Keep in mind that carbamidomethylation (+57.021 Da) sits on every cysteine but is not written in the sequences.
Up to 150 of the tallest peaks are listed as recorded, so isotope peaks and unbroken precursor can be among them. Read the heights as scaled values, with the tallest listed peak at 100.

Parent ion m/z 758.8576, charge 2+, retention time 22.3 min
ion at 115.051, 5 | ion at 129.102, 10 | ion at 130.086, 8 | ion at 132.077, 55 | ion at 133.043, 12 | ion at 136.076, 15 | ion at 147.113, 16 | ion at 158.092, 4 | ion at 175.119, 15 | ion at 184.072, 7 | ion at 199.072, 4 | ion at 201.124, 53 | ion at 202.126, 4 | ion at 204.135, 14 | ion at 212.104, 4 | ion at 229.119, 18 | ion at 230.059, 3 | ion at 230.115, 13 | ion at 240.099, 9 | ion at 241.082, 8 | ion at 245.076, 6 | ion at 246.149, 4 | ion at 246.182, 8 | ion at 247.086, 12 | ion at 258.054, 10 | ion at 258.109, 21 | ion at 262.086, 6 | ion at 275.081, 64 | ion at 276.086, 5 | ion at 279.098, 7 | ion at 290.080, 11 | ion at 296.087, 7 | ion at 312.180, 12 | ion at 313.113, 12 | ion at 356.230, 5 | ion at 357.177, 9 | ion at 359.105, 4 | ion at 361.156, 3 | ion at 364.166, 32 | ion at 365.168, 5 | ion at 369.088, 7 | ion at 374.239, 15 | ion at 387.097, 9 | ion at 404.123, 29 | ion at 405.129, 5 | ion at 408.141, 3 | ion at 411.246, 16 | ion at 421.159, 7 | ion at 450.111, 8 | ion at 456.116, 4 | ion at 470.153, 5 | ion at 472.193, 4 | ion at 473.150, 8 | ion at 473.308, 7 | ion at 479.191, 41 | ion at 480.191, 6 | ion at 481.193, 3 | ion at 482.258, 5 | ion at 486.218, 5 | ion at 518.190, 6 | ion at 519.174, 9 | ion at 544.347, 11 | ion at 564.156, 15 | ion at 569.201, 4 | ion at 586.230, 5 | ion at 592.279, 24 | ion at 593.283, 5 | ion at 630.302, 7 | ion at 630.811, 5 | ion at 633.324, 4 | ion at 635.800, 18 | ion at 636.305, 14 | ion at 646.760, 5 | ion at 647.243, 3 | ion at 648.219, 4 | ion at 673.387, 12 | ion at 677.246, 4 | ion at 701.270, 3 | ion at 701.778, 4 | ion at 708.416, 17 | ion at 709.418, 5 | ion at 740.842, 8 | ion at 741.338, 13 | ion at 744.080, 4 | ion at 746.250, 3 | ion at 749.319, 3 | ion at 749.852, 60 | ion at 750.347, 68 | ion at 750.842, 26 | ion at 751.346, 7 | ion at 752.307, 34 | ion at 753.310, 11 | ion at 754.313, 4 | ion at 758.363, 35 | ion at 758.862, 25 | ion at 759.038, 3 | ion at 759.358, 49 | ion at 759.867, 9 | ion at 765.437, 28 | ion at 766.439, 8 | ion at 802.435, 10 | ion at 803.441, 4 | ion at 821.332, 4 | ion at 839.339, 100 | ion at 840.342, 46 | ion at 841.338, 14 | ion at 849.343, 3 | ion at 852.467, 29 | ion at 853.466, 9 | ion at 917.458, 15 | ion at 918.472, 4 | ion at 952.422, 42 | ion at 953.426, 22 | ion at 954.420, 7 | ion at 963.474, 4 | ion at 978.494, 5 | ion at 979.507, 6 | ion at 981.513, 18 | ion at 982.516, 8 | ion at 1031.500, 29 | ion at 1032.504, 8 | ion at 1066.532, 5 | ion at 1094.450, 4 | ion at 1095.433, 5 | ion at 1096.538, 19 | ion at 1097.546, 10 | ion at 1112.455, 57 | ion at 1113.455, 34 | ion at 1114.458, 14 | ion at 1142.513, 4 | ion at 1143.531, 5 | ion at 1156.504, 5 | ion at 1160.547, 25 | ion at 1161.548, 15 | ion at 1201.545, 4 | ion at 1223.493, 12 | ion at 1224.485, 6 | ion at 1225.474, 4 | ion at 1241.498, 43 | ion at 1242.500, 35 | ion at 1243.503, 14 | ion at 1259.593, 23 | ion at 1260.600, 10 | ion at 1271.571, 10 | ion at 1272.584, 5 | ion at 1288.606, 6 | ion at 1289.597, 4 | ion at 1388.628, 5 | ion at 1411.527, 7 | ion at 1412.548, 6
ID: unidentified
Measured neutral mass: 1515.701 Da

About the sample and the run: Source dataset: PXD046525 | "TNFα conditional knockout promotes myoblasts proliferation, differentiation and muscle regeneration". The sample was taken from Mus musculus. Recorded for this sample: material: primary myoblasts; genotype: floxed control (Tnf flox); time: 2 days differentiation; extract: nuclear protein fraction. The protease used was trypsin. Instrument: Orbitrap Exploris 480, HCD.